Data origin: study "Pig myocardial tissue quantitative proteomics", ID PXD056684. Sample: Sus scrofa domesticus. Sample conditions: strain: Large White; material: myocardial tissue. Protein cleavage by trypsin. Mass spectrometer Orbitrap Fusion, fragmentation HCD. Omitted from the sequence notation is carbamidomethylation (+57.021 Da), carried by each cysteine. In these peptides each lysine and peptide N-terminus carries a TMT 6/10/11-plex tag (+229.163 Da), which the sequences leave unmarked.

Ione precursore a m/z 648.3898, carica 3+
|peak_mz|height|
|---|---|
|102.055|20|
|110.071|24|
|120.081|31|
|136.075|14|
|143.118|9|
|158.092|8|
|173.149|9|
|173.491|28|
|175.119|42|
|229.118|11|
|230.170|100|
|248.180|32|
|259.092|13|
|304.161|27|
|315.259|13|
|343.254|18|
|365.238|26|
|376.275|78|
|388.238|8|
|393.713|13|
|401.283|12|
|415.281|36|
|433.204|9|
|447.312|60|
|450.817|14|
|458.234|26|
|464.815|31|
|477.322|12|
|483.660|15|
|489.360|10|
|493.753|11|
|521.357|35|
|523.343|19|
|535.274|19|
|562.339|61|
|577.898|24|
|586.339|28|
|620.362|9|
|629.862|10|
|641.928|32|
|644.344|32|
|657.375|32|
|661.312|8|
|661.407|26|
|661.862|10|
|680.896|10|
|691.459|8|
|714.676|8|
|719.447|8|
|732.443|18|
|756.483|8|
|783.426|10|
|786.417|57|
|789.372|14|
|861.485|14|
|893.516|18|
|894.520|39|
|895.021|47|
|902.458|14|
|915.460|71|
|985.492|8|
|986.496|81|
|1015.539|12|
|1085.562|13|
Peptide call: LKEVLLQVEEER (99%)
Modifications: only the fixed ones
Cleavages seen: 10 of 11
Neutral mass: 1942.148 Da
Order not shown by the fragments: K2-E3
Assignments:
230.170 → tag ion
175.119 → y1
415.281 → b3^2+
521.357 → b5^2+
641.928 → b7^2+
464.815 → b4^2+
304.161 → y2
577.898 → b6^2+
102.055 → Imm-E
343.254 → b1
902.458 → y7
789.372 → y6
315.259 → a1
1015.539 → y8
433.204 → y3
691.459 → b8^2+
661.312 → y5
158.092 → y1-NH3